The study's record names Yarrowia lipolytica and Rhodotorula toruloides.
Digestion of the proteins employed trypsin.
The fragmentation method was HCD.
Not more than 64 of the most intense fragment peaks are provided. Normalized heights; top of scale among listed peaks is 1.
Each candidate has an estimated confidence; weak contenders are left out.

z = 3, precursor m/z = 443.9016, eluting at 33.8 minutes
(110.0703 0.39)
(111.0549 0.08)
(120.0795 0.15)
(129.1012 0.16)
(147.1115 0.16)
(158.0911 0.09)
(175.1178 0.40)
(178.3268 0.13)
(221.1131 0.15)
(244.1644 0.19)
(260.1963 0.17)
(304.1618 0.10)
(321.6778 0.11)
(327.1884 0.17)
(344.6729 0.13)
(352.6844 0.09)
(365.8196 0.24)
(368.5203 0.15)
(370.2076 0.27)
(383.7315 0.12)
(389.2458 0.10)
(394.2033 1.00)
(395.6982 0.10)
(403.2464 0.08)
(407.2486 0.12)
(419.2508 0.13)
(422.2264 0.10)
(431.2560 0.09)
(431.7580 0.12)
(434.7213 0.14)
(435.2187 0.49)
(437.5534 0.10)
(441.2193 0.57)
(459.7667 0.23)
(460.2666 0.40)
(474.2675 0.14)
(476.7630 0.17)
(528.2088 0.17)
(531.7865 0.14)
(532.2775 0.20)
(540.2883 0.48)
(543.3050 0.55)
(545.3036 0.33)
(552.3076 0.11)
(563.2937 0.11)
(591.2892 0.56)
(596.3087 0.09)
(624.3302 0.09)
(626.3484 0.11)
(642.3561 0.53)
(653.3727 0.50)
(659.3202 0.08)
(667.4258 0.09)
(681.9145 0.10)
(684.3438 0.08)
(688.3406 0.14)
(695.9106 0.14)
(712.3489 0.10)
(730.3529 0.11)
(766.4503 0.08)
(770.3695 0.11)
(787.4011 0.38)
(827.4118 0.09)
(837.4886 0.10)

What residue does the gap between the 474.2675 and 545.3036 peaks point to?
Subtraction gives 71.0361, which matches the residue mass of alanine (A) (71.0371).

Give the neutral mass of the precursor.
1328.683 Da, which is the difference m/z − 1.00728 multiplied by 3.

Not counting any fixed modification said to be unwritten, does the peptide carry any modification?
No modifications to list.

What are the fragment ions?
175.1178 y(1) +R, 474.2675 y(4) +ELG, 545.3036 y(5) +A, 642.3561 y(6) +P, 321.6778 y(6)++, 370.2076 y(7)++ +P, 434.7213 y(8)++ +E, 591.2892 b(5), 688.3406 b(6) +P, 344.6729 b(6)++, 158.0911 y(1)-NH3, 563.2937 a(5), 120.0795 imm F

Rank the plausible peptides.
FRGTEPPAELGR
Certainty: very strong, 99%